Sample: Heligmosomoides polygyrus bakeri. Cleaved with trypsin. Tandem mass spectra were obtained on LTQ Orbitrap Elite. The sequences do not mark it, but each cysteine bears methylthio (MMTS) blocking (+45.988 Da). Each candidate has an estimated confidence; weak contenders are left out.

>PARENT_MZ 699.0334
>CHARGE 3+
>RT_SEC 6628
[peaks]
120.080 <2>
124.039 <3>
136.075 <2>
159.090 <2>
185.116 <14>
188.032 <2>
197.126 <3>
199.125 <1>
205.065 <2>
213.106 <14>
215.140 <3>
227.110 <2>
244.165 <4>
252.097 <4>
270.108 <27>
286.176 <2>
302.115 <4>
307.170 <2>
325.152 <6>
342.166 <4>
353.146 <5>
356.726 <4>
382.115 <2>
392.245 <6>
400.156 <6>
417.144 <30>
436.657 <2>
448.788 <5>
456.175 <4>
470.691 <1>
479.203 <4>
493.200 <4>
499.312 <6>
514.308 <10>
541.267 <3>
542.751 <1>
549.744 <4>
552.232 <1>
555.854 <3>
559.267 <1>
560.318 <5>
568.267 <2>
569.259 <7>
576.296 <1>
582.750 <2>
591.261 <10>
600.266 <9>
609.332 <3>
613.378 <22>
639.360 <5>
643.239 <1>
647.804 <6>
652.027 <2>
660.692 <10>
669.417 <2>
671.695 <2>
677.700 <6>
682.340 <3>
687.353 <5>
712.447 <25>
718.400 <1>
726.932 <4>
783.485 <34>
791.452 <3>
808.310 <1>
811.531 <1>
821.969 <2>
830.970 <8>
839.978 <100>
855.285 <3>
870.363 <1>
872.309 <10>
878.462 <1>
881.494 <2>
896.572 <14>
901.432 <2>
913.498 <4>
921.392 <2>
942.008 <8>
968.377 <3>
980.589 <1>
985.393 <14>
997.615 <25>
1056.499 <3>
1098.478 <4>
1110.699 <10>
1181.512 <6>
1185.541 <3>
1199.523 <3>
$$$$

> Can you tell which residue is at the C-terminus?
That is lysine (K).

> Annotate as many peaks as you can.
839.978 = y15++, 783.485 = y7, 417.144 = b4, 270.108 = b3, 712.447 = y6, 997.615 = y9, 613.378 = y5, 985.393 = b9, 896.572 = y8, 872.309 = b8, 514.308 = y4, 1110.699 = y10, 660.692 = y18+++, 830.970 = y15-H2O++, 942.008 = y17++, 569.259 = internal PEDNI, 1181.512 = b11-H2O, 499.312 = y9++, 392.245 = y7++, 677.700 = precursor-CH4SO+++, 353.146 = b4-CH4SO, 448.788 = y8++, 456.175 = internal PEDN, 913.498 = y16++, 302.115 = internal PGM[+15.9949], 356.726 = y6++, 726.932 = y13++, 244.165 = y2, 252.097 = b3-H2O, 1098.478 = b10, 1199.523 = b11, 682.340 = internal PEDNIL, 215.140 = internal LT, 555.854 = y10++, 791.452 = y14++, 855.285 = b8-NH3, 609.332 = y16+++, 669.417 = y12++, 205.065 = internal GM[+15.9949], 921.392 = b9-CH4SO, 881.494 = y16-CH4SO++, 286.176 = internal TLA, 643.239 = b6, 980.589 = y9-NH3, 808.310 = b8-CH4SO

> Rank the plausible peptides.
DPGM[+15.9949]PEDNILTLAVVNRPK (confidence 99%)